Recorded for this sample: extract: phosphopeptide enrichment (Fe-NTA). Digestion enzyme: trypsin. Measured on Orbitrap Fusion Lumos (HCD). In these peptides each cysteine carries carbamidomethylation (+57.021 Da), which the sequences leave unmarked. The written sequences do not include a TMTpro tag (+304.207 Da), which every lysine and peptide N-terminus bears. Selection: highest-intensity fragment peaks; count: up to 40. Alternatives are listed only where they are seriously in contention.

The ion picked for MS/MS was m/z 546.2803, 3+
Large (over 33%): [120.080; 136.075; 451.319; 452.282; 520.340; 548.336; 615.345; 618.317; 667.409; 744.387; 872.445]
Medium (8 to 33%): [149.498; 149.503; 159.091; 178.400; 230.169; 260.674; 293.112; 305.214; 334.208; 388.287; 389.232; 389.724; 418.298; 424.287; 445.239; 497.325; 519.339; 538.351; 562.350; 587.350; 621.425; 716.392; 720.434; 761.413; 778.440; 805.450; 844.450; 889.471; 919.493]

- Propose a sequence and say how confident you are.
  {"FYEQFS[+79.9663]K": "99%"}

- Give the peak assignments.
    120.08 imm. F
  136.08 imm. Y
  260.67 y2-H3PO4^2
  293.11 internal YE
  305.21 cleaved tag
  334.21 y3-H3PO4^2
  424.29 a1
  451.32 y1
  452.28 b1
  520.34 y2-H3PO4
  587.35 a2
  615.35 b2
  618.32 y2
  667.41 y3-H3PO4
  716.39 a3
  744.39 b3
  844.45 a4
  872.45 b4

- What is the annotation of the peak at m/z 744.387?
  For m/z 744.387, the assignment is b3: the first 3 residues (FYE), charge 1+.

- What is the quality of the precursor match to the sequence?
  theoretical_mz=546.2804; error=-0.3 ppm.

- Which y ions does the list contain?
  y1 and y2.

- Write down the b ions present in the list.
  b1, b2, b3 and b4.